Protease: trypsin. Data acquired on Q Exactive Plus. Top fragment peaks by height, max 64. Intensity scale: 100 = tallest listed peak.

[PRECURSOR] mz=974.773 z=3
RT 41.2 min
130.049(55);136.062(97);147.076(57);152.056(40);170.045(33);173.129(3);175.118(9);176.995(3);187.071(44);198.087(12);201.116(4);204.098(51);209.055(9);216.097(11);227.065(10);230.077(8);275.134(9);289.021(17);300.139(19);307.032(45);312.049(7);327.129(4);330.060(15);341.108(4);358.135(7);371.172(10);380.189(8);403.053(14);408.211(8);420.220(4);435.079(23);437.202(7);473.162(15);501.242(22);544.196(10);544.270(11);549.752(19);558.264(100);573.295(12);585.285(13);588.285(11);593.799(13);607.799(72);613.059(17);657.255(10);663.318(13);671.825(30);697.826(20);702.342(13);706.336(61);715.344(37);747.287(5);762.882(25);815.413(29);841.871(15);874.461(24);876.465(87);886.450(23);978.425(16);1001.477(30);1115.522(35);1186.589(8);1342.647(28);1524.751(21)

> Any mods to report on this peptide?
None to report.

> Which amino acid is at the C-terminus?
Q = glutamine.

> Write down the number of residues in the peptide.
Residues: 28.

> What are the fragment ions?
ion	m/z
y1 +Q	147.076
y2 +G	204.098
y3 +A	275.134
y8	747.287
b3 +LEH	380.189
b5 +AH	588.285
b7 +NL	815.413
b7++	408.211
b8 +A	886.450
b9 +D	1001.477
b9++	501.242
b10 +N	1115.522
b10++	558.264
b11++ +V	607.799
b12 +Q	1342.647
b12++	671.825
b13++ +S	715.344
y1-NH3	130.049
y2-NH3	187.071
y6-NH3	544.196
b10-NH3++	549.752
b12-NH3++	663.318
b13-H2O++	706.336
b14-H2O	1524.751
b14-H2O++	762.882
QS-H2O internal	198.087
QS internal	216.097
DN internal	230.077
GDNA internal	358.135

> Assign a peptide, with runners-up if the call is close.
LEHAHNLADNVQSISTENTTADGDNAGQ
Assignment confidence: 99%
Close rivals: nothing close